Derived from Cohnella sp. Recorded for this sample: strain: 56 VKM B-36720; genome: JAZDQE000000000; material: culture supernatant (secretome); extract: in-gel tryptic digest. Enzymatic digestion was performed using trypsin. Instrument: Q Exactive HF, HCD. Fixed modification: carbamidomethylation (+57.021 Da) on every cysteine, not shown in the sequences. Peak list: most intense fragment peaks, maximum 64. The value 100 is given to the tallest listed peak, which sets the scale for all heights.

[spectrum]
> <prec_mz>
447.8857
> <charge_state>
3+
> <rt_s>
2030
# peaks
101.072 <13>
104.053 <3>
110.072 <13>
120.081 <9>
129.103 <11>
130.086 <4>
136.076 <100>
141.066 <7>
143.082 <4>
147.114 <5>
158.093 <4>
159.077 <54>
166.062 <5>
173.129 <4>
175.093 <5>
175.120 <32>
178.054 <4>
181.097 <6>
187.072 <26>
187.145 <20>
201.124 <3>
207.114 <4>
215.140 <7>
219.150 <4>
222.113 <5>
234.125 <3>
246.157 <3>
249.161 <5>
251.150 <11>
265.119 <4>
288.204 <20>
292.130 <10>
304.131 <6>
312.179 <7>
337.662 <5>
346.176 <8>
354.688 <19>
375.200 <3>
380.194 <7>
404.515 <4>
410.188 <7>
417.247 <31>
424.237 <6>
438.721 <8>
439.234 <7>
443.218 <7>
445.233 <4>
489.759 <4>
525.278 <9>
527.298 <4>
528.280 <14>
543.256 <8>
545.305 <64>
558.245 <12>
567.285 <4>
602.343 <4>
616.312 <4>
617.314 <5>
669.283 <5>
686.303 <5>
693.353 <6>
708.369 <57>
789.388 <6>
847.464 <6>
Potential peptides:
- LHEYLQDMHR 99%
Molecular formula: C58H88N18O17S; Calculated monoisotopic mass: 1340.6296 Da; Precursor mass error: +4.3 ppm; Share of listed intensity explained: 32%; Precursor neutral mass: 1340.635 Da; Stretches of unproven order: none
Explained peaks: imm. Q at 101.072; imm. M at 104.053; imm. H at 110.072; imm. Y at 136.076; y1-NH3 at 158.093; y1 at 175.120; y3²⁺ at 222.113; b2 at 251.150; y2 at 312.179; b3 at 380.194; y9³⁺ at 410.188; y3 at 443.218; b4 at 543.256; y4 at 558.245; y5-NH3 at 669.283; y5 at 686.303